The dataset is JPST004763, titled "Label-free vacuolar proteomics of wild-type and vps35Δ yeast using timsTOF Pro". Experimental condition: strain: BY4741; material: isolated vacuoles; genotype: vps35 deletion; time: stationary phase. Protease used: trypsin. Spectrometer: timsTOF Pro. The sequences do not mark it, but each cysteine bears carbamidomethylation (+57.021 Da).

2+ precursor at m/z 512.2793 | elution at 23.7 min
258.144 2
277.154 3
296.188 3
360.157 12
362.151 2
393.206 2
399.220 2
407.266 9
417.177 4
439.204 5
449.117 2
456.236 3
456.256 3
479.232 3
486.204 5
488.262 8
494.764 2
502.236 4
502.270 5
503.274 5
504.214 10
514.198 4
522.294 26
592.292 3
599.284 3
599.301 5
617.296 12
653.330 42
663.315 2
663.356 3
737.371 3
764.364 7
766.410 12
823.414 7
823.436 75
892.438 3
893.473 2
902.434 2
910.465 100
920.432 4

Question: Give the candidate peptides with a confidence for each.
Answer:
1. LSGLMDLFK - 99%

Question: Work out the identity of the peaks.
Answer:
ion	m/z
y3	407.266
y4	522.294
y5	653.330
y6	766.410
y7	823.436
y8	910.465
b3	258.144
b5	502.270
b6	617.296
y2-NH3	277.154
b6-H2O	599.284
precursor-H2O²⁺	503.274
int. LMD	360.157
int. GLMD	417.177

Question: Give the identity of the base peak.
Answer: m/z 910.465 is identified as y8, representing the last 8 residues (SGLMDLFK), charge 1+.